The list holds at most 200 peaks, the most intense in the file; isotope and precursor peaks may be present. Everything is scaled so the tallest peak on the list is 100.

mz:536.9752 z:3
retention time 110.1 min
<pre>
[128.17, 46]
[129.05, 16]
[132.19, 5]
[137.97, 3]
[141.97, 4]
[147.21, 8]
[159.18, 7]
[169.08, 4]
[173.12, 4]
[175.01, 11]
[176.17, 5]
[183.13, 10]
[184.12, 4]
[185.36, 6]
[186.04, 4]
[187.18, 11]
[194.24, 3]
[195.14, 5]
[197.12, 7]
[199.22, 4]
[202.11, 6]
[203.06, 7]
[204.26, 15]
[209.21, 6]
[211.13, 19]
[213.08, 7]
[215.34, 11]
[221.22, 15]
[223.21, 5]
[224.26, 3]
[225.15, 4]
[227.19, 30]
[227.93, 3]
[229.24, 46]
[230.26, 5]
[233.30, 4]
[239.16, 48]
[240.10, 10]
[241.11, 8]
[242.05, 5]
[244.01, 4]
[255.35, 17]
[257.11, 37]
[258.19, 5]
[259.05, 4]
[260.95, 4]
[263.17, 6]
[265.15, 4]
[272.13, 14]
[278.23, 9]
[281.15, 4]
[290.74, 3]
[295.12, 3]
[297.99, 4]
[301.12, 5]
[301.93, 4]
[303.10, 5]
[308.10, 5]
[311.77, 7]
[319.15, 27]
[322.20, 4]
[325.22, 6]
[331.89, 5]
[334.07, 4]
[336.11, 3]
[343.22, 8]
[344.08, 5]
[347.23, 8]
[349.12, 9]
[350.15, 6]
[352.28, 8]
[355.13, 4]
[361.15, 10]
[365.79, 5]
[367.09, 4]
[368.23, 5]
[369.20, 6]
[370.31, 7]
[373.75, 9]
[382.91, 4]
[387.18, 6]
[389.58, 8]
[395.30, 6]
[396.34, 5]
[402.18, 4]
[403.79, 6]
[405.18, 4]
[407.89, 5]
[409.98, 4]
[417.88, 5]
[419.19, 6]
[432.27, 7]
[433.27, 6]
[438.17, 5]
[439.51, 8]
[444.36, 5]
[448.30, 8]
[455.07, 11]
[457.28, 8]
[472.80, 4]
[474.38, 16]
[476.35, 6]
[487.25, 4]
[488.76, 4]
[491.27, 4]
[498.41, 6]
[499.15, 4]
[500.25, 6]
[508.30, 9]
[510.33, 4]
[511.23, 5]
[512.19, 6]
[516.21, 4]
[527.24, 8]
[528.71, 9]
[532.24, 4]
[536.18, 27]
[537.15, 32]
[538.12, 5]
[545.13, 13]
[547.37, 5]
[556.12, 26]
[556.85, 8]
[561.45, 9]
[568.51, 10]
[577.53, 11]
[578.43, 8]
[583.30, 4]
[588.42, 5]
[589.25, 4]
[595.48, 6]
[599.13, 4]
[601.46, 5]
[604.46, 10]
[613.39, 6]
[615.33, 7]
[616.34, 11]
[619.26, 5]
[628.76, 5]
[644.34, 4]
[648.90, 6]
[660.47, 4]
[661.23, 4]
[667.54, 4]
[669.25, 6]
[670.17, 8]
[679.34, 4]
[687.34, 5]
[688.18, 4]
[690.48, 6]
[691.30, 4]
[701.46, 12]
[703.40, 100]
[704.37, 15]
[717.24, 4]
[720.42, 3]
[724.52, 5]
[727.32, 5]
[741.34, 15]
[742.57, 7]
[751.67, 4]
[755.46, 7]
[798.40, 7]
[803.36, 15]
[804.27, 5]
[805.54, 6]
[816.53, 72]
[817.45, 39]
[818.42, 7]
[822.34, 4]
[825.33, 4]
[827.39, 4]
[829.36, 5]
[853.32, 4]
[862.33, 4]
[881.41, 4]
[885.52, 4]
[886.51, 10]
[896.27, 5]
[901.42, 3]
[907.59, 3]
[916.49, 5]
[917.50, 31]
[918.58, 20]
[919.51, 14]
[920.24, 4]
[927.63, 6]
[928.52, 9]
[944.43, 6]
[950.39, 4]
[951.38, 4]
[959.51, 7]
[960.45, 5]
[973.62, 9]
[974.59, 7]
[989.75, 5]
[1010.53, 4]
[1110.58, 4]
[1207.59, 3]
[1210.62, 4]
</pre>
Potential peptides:
1) [Acetyl]-IVFPHGITLDLVSR 85%
Theoretical neutral mass: 1607.9035 Da
Precursor mass error: +0.2 ppm
Matched intensity: 13%
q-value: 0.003
Measured neutral mass: 1607.904 Da
Residues whose order the peaks leave open: I1-V2, G6-I7, L9-D10, V12-S13
Peak assignments:
| m/z | ion |
|---|---|
| 175.01 | y1 |
| 361.15 | y3 |
| 474.38 | y4 |
| 803.36 | y7 |
| 973.62 | y9 |
| 556.12 | y10^2 |
| 604.46 | y11^2 |
| 255.35 | b2 |
| 907.59 | b8 |
| 568.51 | b10^2 |
| 457.28 | y4-NH3 |
| 128.17 | a1 |
| 227.19 | a2 |
| 804.27 | y7 isotope |
| 974.59 | y9 isotope |

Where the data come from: Species in the dataset: Homo sapiens and Mus musculus. Recorded for this sample: extract: in-gel tryptic digest. The protease here was trypsin. Mass spectrometer: Orbitrap Fusion Lumos. Fragmentation method: HCD. Low-resolution MS/MS; allow 0.5 m/z on fragment masses.